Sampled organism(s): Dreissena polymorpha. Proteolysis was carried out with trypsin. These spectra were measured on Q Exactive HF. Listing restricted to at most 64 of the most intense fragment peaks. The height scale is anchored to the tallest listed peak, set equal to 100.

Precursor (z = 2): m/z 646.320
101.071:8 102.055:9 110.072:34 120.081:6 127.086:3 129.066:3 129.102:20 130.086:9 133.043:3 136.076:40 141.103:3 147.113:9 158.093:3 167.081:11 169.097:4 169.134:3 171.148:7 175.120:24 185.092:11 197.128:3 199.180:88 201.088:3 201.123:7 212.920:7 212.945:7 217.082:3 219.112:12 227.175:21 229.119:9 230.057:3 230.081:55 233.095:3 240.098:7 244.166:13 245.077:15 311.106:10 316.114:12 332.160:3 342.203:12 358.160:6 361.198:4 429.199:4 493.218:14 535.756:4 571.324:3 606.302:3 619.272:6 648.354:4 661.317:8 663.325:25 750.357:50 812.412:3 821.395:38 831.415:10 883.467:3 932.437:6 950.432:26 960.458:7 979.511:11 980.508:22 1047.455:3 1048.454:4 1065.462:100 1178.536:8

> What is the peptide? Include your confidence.
IIDEASGIC[+57.0215]ASR
Chance of being right: 99%

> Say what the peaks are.
175.12 y1, 493.22 y4, 606.30 y5, 663.33 y6, 332.16 y6++, 750.36 y7, 821.40 y8, 950.43 y9, 1065.46 y10, 1178.54 y11, 227.18 b2, 342.20 b3, 158.09 y1-NH3, 932.44 y9-H2O, 1047.46 y10-H2O, 199.18 a2, 201.09 internal EA, 201.12 internal ID-CO, 217.08 internal DE-CO, 229.12 internal ID, 245.08 internal DE, 316.11 internal DEA, 358.16 internal IDE, 429.20 internal IDEA, 102.06 immonium E, 133.04 immonium C(cam), 1048.45 y10-H2O 13C